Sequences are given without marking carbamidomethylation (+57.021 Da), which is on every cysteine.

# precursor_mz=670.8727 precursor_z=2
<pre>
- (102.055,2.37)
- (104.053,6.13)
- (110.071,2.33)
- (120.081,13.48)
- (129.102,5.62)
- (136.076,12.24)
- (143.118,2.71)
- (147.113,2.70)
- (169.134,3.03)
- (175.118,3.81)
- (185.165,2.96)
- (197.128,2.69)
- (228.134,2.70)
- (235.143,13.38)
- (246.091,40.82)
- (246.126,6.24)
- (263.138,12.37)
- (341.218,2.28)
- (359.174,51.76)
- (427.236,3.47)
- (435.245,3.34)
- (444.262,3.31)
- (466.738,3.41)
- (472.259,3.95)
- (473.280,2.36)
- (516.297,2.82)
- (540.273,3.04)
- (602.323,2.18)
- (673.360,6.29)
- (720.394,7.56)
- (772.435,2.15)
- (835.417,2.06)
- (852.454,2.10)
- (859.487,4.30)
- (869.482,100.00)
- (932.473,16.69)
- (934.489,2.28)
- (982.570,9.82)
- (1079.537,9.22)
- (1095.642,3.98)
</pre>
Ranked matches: {"MNLLPVAEALNR": "99%"}
Chemical formula: C58H101N17O17S
Calculated mass: 1339.7282 Da
Error: +2.0 ppm
Share of listed intensity explained: 66%
Precursor neutral mass: 1339.731 Da
Residues whose order the peaks leave open: M1-N2, A9-N11
Peak identities: [(175.118, "y1"), (473.280, "y4"), (602.323, "y5"), (673.360, "y6"), (772.435, "y7"), (869.482, "y8"), (435.245, "y8²⁺"), (982.570, "y9"), (1095.642, "y10"), (246.091, "b2"), (359.174, "b3"), (472.259, "b4"), (852.454, "y8-NH3"), (444.262, "a4"), (169.134, "internal PV-CO"), (197.128, "internal PV"), (228.134, "internal NL"), (341.218, "internal NLL"), (102.055, "imm. E"), (104.053, "imm. M")]
Likely also present: YVFPDPVTEFK/2 at m/z 671.34, with y1 147.113, b2 263.138, y6 720.394, y7 835.417, y8 932.473, y9 1079.537

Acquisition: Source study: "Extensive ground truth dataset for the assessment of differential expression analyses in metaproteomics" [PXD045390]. Enzyme used for proteolysis: trypsin. The measurements used Orbitrap Exploris 480 as the mass spectrometer and HCD for fragmentation.